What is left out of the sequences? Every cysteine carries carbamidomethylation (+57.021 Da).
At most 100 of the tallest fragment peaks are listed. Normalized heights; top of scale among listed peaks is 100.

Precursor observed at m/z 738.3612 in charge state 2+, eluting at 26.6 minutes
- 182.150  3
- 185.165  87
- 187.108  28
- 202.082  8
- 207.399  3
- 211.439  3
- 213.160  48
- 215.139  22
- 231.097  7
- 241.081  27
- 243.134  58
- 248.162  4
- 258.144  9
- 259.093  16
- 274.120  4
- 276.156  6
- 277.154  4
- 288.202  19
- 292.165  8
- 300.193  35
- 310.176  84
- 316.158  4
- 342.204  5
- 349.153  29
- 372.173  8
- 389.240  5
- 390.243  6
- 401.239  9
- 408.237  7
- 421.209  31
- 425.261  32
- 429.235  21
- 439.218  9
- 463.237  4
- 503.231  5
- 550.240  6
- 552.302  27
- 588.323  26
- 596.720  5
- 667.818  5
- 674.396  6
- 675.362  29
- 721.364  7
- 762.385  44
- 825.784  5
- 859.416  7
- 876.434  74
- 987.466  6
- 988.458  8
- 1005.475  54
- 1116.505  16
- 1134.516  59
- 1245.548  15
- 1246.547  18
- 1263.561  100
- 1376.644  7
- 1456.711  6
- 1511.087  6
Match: VLEEENSSYHIR (firm)
Calculated mass: 1474.7052 Da; Explained intensity: 67%; Backbone bonds with an ion: 10 of 11; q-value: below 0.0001; Protein: C2 domain-containing protein (LMXM_33_2540, E9B545); Taxon: Leishmania mexicana; Measured neutral mass: 1474.708 Da; Order not shown by the fragments: I11-R12
Fragment matches: 288.202 y(2) | 425.261 y(3) | 588.323 y(4) | 675.362 y(5) | 762.385 y(6) | 876.434 y(7) | 1005.475 y(8) | 1134.516 y(9) | 1263.561 y(10) | 1376.644 y(11) | 213.160 b(2) | 342.204 b(3) | 408.237 y(3)-NH3 | 859.416 y(7)-NH3 | 987.466 y(8)-H2O | 988.458 y(8)-NH3 | 1116.505 y(9)-H2O | 1245.548 y(10)-H2O | 1246.547 y(10)-NH3 | 185.165 a(2) | 202.082 int NS | 215.139 int LE-CO | 231.097 int EE-CO | 241.081 int EE-H2O | 243.134 int LE | 259.093 int EE

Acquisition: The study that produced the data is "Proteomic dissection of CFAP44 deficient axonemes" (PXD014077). The sample material stems from Leishmania mexicana MHOM/GT/2001/U1103. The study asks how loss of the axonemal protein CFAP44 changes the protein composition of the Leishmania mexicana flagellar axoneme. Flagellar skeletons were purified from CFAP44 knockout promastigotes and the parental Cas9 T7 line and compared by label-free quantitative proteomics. Conditions of this sample: strain: MHOM/GT/2001/U1103 Cas9 T7; material: flagellar skeletons (axonemes) of promastigotes; genotype: parental (Cas9 T7); extract: detergent- and salt-insoluble flagellar skeleton fraction. Proteins were proteolysed with trypsin. Tandem mass spectra were obtained on Q Exactive by means of HCD fragmentation.